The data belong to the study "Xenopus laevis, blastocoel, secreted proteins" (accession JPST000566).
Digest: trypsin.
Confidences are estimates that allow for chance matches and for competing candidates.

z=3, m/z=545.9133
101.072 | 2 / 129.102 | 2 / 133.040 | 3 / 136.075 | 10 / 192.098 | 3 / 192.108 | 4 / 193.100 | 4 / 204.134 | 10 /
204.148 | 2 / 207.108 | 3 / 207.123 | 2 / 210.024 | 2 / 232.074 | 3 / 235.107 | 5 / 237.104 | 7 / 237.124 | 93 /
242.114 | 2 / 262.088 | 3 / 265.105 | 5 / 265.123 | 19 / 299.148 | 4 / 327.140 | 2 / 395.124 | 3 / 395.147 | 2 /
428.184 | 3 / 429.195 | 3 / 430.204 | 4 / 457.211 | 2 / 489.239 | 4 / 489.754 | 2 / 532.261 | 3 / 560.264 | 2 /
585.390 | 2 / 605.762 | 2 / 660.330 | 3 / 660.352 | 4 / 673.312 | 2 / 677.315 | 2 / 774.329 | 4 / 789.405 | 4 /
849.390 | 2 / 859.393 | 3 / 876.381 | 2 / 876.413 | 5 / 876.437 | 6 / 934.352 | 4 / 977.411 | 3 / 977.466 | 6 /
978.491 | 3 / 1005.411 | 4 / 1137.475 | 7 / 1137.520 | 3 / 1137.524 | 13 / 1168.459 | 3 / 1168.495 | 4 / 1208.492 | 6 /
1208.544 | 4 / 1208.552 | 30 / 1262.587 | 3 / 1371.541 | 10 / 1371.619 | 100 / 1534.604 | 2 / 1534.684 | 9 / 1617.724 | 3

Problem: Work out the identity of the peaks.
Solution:
y2 +GK: 204.134
y6: 660.352
y7 +E: 789.405
y8 +S: 876.413
y9 +T: 977.466
y9++: 489.239
y10 +C[Carbamidomethyl]: 1137.475
y11 +A: 1208.544
y12 +Y: 1371.619
y13 +Y: 1534.684
b2 +TY: 265.123
b3 +Y: 428.184
y1-H2O: 129.102
y4-H2O: 429.195
y4-NH3: 430.204
y8-NH3: 859.393
y10-H2O++: 560.264
y12-H2O++: 677.315
a2: 237.124
internal-AC[Carbamidomethyl]: 232.074
internal-YA: 235.107
internal-C[Carbamidomethyl]T: 262.088
internal-YY: 327.140
internal-YAC[Carbamidomethyl]: 395.147
internal-GRQD: 457.211
immonium Q: 101.072
immonium Y: 136.075

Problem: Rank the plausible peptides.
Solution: TYYAC[Carbamidomethyl]TSEGRQDGK (0.99)

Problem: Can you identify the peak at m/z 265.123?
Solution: m/z 265.123 is identified as b2, representing the first 2 residues (TY), charge 1+.

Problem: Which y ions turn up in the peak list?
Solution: y2, y6, y7, y8, y9, y10, y11, y12 and y13.

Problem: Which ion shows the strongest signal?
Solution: The ion y12 gives the peak at m/z 1371.619; it corresponds to the last 12 residues (YACTSEGRQDGK), charge 1+.